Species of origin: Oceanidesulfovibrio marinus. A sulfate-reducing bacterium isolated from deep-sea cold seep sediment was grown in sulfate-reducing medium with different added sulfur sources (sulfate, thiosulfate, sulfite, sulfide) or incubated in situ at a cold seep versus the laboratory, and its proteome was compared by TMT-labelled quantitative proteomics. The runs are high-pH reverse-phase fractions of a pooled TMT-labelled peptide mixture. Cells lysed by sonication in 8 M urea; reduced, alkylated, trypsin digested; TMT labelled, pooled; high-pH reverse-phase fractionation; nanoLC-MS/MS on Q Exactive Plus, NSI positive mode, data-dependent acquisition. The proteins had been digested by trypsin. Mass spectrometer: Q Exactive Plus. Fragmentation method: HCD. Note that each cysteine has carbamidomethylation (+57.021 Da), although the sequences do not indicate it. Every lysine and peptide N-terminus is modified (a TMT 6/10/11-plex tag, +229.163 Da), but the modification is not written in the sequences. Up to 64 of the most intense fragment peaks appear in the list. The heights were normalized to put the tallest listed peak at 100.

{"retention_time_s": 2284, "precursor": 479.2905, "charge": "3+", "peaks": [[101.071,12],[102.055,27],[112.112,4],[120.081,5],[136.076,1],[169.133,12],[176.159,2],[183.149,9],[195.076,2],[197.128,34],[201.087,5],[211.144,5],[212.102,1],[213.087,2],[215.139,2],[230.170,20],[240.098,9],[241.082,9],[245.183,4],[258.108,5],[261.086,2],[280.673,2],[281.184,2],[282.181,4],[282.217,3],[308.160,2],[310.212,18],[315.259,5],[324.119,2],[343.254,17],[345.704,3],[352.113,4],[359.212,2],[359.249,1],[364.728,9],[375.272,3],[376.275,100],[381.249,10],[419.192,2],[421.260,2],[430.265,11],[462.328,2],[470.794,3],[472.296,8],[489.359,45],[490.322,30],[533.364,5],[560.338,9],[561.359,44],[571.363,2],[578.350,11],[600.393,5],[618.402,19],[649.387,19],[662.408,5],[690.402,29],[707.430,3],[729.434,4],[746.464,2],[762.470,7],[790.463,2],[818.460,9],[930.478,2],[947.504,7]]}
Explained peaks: 101.071 is Q immonium, 102.055 is E immonium, 120.081 is F immonium, 201.087 is int(AE), 230.170 is cleaved tag, 240.098 is int(EQ-H2O), 245.183 is y2++, 258.108 is int(EQ), 315.259 is a1+, 343.254 is b1+, 359.249 is y1-NH3+, 364.728 is y4-H2O++, 376.275 is y1+, 462.328 is a2+, 489.359 is y2+, 490.322 is b2+, 533.364 is a3+, 561.359 is b3+, 600.393 is y3-H2O+, 618.402 is y3+, 662.408 is a4+, 690.402 is b4+, 729.434 is y4-NH3+, 746.464 is y4+, 790.463 is a5+, 818.460 is b5+, 930.478 is b6-NH3+, 947.504 is b6+
Peptide matches:
1. IFAEQEIK - very high, 99%
Modifications: only the fixed ones
Theoretical neutral mass: 1434.8488 Da
Precursor error: +0.6 ppm
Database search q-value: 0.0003
Residues the ladder does not order: none